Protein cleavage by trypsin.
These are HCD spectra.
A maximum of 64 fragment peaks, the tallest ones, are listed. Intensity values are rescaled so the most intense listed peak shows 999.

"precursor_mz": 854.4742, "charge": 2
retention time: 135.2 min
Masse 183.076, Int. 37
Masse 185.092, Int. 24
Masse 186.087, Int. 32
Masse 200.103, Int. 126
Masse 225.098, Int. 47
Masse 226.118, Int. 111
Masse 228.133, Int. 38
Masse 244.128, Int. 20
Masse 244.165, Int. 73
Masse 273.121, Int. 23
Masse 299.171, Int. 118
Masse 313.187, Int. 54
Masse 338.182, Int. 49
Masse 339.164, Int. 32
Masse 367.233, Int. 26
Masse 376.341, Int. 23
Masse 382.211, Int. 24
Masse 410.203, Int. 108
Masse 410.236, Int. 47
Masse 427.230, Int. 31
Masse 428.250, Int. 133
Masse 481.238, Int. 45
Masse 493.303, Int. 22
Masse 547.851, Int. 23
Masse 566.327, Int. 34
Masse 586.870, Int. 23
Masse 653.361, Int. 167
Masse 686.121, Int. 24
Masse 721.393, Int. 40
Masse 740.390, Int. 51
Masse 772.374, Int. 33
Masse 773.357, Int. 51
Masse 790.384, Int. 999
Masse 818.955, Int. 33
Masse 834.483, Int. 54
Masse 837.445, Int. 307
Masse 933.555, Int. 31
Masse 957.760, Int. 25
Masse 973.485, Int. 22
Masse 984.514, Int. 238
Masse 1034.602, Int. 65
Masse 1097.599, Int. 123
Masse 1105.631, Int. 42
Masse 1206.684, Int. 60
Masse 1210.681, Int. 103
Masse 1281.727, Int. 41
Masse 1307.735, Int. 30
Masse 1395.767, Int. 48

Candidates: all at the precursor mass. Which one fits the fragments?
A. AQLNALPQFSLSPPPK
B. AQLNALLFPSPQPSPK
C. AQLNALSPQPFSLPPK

B, that is, AQLNALLFPSPQPSPK.

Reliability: 99%
Explained peaks: 183.08 -> b2-NH3, 185.09 -> internal-PS, 186.09 -> internal-NA, 200.10 -> b2, 226.12 -> internal-PQ, 228.13 -> internal-LN, 244.17 -> y2, 299.17 -> internal-LNA, 313.19 -> b3, 410.20 -> b4-NH3, 410.24 -> y4-H2O, 427.23 -> b4, 428.25 -> y4, 481.24 -> b5-NH3, 653.36 -> y6, 740.39 -> y7, 818.96 -> y15++, 837.45 -> y8, 984.51 -> y9, 1097.60 -> y10, 1210.68 -> y11, 1281.73 -> y12, 1395.77 -> y13